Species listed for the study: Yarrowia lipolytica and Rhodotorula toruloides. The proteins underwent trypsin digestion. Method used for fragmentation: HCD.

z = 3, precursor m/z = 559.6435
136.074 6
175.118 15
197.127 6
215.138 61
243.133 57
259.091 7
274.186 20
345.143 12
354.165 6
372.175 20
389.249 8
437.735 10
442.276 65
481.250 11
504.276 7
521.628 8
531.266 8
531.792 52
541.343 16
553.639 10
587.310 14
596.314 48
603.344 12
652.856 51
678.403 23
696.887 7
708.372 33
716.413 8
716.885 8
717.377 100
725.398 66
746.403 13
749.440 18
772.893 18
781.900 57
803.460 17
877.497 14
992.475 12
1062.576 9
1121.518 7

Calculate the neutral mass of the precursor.
Mass (neutral) 1675.909 Da, computed as (m/z − 1.00728) × 3.

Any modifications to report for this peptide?
No reportable modification.

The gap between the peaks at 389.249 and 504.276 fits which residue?
gap=115.027; residue=aspartate (D); residue mass=115.027

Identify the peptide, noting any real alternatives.
GGIGARPHQSLVDTLR
ID confidence: 99%
Could also be: none found

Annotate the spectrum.
725.398 → y13++
652.856 → y11-NH3++
803.460 → y7
175.118 → y1
746.403 → b8
603.344 → y5
481.250 → b10++
437.735 → b9++
553.639 → p-H2O+++
389.249 → y3
521.628 → y14+++
716.885 → y13-NH3++
504.276 → y4
696.887 → y12++